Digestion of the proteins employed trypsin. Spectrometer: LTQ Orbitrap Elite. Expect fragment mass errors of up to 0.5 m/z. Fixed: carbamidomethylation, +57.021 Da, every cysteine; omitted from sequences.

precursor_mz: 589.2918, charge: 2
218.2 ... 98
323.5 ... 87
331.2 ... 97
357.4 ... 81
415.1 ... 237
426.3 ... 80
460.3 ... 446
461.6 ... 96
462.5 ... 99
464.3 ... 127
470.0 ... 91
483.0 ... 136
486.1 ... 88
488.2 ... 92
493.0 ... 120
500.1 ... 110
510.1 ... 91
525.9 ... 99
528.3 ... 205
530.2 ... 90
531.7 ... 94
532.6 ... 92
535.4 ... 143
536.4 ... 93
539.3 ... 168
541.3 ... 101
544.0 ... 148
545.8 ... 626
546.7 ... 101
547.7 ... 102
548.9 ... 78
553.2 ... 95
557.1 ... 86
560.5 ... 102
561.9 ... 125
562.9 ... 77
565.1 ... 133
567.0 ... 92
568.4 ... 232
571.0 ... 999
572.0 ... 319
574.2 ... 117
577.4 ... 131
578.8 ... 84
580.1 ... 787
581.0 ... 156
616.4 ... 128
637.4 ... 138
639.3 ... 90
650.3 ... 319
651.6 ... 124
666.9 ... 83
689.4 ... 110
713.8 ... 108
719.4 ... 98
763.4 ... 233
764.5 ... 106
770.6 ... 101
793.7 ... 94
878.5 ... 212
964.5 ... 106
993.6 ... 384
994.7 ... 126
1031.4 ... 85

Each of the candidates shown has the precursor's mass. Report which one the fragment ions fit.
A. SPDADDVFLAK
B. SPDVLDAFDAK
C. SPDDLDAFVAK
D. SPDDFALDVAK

C fits best.

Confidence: 0.99
Matched peaks:
mz,ion
218.2,y2
464.3,y4
535.4,y5
650.3,y6
763.4,y7
878.5,y8
993.6,y9
545.8,y10++
415.1,b4
528.3,b5
580.1,precursor-H2O++
764.5,y7 isotope
994.7,y9 isotope